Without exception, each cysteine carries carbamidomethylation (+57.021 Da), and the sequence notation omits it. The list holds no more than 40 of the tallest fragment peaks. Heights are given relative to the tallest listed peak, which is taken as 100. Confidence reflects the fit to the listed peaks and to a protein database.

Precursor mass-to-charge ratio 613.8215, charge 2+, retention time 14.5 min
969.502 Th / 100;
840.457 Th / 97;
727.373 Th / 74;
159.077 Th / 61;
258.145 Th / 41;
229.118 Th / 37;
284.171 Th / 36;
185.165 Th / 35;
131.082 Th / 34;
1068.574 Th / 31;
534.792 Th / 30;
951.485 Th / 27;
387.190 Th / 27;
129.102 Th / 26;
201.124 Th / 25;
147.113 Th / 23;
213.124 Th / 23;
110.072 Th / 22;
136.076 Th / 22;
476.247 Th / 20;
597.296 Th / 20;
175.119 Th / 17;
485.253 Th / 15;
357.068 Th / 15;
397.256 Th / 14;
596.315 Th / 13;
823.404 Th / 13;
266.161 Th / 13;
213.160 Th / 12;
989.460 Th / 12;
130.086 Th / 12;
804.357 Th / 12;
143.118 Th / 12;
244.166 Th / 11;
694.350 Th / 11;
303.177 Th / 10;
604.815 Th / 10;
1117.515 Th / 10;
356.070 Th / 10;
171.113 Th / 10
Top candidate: SAVELNSELHK, 0.99
Mods: none
Chemical formula: C52H87N15O19
Protein's organism: Vibrio cholerae
Measured neutral mass: 1225.628 Da
Stretches of unproven order: S1-A2, N6-E8
Interpreted peaks:
| m/z | ion |
|---|---|
| 969.502 | y8 |
| 840.457 | y7 |
| 727.373 | y6 |
| 159.077 | b2 |
| 258.145 | b3 |
| 229.118 | internal VE |
| 284.171 | y2 |
| 131.082 | a2 |
| 1068.574 | y9 |
| 534.792 | y9²⁺ |
| 951.485 | y8-H2O |
| 387.190 | b4 |
| 129.102 | y1-H2O |
| 201.124 | internal VE-CO |
| 147.113 | y1 |
| 110.072 | imm H |
| 476.247 | y8-H2O²⁺ |
| 597.296 | b6-NH3 |
| 485.253 | y8²⁺ |
| 397.256 | y3 |
| 266.161 | y2-H2O |
| 130.086 | y1-NH3 |
| 143.118 | internal AV-CO |
| 604.815 | prec-H2O²⁺ |
| 171.113 | internal AV |

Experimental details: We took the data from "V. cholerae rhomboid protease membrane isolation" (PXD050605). Source organism: Vibrio cholerae O1 biovar El Tor str. N16961. Sample details: strain: N16961; material: membrane fraction; fraction: gel band 10. Proteins were cut into peptides with trypsin. Instrument: Orbitrap Fusion Lumos.